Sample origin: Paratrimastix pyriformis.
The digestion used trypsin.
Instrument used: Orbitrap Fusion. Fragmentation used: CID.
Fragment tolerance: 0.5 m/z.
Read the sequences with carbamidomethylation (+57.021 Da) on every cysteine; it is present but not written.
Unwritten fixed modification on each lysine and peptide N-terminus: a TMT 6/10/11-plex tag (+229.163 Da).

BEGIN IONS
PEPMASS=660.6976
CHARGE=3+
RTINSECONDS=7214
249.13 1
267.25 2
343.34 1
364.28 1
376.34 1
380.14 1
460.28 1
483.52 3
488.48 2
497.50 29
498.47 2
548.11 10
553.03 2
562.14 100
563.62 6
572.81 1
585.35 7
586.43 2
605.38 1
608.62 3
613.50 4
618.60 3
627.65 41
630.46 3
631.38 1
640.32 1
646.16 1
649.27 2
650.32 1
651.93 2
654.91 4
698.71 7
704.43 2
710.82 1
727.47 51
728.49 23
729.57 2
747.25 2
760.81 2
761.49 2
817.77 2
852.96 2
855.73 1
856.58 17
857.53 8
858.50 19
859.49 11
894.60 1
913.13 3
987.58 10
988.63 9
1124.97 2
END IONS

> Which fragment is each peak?
y6 at 630.46, y8 +MP at 858.50, y9 +E at 987.58, y13^2+ at 698.71, b3 +LIE at 585.35, b6 +AAE at 856.58, b7^2+ +H at 497.50, b8^2+ +E at 562.14, b8-H2O^2+ at 553.03, y11^2+ or b9^2+ at 627.65, y7 or b5 at 727.47, b3 iso1 at 586.43, y6 iso1 at 631.38, b6 iso1 at 857.53, y8 iso1 at 859.49

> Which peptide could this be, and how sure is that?
1. LIEAAEHEMPGLLATR, 99%